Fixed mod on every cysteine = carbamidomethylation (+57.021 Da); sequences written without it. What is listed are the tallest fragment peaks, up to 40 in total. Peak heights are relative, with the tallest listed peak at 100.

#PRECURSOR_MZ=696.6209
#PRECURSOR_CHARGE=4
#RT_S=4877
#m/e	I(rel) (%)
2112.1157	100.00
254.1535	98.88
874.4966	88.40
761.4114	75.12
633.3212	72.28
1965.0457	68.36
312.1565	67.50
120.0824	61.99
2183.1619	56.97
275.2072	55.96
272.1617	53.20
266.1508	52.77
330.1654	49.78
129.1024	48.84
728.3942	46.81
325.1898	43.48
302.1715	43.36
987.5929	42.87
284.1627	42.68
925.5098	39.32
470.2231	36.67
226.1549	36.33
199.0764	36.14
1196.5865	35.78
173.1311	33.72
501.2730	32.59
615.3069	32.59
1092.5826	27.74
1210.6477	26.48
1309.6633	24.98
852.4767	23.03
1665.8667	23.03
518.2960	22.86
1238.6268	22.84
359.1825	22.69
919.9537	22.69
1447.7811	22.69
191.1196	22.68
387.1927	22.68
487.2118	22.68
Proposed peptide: (+42.01)-SSLGTLAFDEYGRPFIIIKDQDKK
Assignment confidence: high
Also possible: none close
Molecular formula: C127H199N31O39
Monoisotopic mass: 2782.4541 Da
Explained intensity: 66%
Bonds covered: 12 of 23
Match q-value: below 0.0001
Peaks accounted for: 275.2072 y2, 518.2960 y4, 633.3212 y5, 761.4114 y6, 874.4966 y7, 987.5929 y8, 925.5098 y15++, 1965.0457 y16, 2112.1157 y17, 2183.1619 y18, 728.3942 y18+++, 330.1654 b3, 387.1927 b4, 129.1024 y1-H2O, 501.2730 y4-NH3, 615.3069 y5-H2O, 852.4767 y14-NH3++, 312.1565 b3-H2O, 470.2231 b5-H2O, 302.1715 a3, 272.1617 int LGT, 487.2118 int KDQD, 120.0824 F immonium

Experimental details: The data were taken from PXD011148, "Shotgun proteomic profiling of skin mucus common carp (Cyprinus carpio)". The biological material was derived from Cyprinus carpio. Mucus solubilized in urea/thiourea/CHAPS lysis buffer, sonicated; 1D SDS-PAGE, silver staining, in-gel trypsin digestion; nano-LC on a 25 cm PepMap C18 column, TripleTOF 5600+ with IDA library runs and SWATH quantification. Experimental condition: material: skin mucus; treatment: non-exposed control; group: non-exposed control. The digest was prepared with trypsin. Data were collected on TripleTOF 5600.